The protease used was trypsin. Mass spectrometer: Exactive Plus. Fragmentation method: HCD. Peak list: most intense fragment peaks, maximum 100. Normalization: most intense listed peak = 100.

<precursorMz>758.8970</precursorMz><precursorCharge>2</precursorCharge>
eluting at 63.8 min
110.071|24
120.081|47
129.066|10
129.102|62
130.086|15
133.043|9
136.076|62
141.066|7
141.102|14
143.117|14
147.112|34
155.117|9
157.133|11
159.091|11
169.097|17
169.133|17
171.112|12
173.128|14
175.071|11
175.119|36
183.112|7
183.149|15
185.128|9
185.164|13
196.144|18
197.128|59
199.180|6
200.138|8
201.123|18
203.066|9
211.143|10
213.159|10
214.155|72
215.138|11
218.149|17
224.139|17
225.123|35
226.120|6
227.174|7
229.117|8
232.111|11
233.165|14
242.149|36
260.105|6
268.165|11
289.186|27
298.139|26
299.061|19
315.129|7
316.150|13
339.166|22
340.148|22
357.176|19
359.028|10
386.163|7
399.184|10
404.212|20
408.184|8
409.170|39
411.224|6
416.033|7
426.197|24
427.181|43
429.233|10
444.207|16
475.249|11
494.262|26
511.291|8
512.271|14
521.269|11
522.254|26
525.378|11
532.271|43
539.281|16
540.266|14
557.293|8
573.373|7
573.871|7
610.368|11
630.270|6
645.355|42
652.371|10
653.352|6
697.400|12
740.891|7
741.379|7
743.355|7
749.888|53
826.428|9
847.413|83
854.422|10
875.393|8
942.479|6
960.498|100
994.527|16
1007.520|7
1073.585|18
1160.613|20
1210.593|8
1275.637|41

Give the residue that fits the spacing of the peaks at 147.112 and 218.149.
The interval measures 71.037 and matches alanine (A), residue mass 71.037.

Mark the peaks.
147.112 = y1 +K | 218.149 = y2 +A | 289.186 = y3 +A | 404.212 = y4 +D | 475.249 = y5 +A | 532.271 = y6 +G | 645.355 = y7 +I | 847.413 = y9 +SD | 960.498 = y10 +L | 1073.585 = y11 +I | 1160.613 = y12 +S | 1275.637 = y13 +D | 242.149 = b2 +QL | 357.176 = b3 +D | 444.207 = b4 +S | 557.293 = b5 +I | 129.102 = y1-18 | 130.086 = y1-17 | 200.138 = y2-18 | 201.123 = y2-17 | 743.355 = y8-17 | 942.479 = y10-18 | 224.139 = b2-18 | 225.123 = b2-17 | 339.166 = b3-18 | 340.148 = b3-17 | 426.197 = b4-18 | 427.181 = b4-17 | 539.281 = b5-18 | 540.266 = b5-17 | 653.352 = b6-17 | 854.422 = b8-18 | 1210.593 = b12-18 | 214.155 = a2 | 749.888 = prec-18^2 | 129.066 = int. GA | 143.117 = int. IG-28 | 171.112 = int. IG | 175.071 = int. DS-28 | 199.180 = int. IL-28 | 203.066 = int. DS | 227.174 = int. IL | 229.117 = int. LD | 298.139 = int. LDS-18 | 315.129 = int. GADA | 316.150 = int. LDS | 429.233 = int. LDSI

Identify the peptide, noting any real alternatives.
QLDSILSDIGADAAK (0.99)